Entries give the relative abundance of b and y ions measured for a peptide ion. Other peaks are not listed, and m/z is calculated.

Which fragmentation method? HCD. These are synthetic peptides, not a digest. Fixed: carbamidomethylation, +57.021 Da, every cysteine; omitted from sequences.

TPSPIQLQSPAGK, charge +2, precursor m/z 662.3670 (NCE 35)
147.113[845] [y1+] | 199.108[999] [b2+] | 204.134[630] [y2+] | 275.171[117] [y3+] | 286.140[270] [b3+] |
372.224[578] [y4+] | 383.193[150] [b4+] | 459.256[531] [y5+] | 519.801[261] [y10++] | 563.317[131] [y11++] |
587.315[253] [y6+] | 700.399[388] [y7+] | 828.457[397] [y8+] | 865.478[160] [b8+] | 1038.594[436] [y10+] |
1125.626[284] [y11+]

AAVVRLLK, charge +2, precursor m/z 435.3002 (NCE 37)
143.081[442] [b2+] | 147.113[333] [y1+] | 242.150[116] [b3+] | 249.163[43] [b5++] | 260.197[87] [y2+] |
305.705[5] [b6++] | 314.729[18] [y5++] | 341.218[20] [b4+] | 364.263[162] [y6++] | 373.281[63] [y3+] |
399.782[152] [y7++] | 497.319[391] [b5+] | 529.382[223] [y4+] | 610.404[239] [b6+] | 628.450[999] [y5+] |
723.488[81] [b7+] | 727.519[939] [y6+] | 798.556[321] [y7+]

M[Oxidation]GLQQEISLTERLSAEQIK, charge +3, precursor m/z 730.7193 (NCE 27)
147.113[143] [y1+] | 205.064[393] [b2+] | 260.197[53] [y2+] | 318.148[672] [b3+] | 388.255[44] [y3+] |
446.207[150] [b4+] | 517.298[36] [y4+] | 587.825[97] [y10++] | 588.335[68] [y5+] | 644.367[118] [y11++] |
675.367[48] [y6+] | 687.883[518] [y12++] | 744.425[414] [y13++] | 808.946[673] [y14++] | 816.392[45] [b7+] |
837.430[54] [b15++] | 872.976[999] [y15++] | 937.005[918] [y16++] | 965.981[48] [b17++] | 993.547[201] [y17++] |
1022.058[158] [y18++] | 1174.643[38] [y10+] | 1374.759[40] [y12+]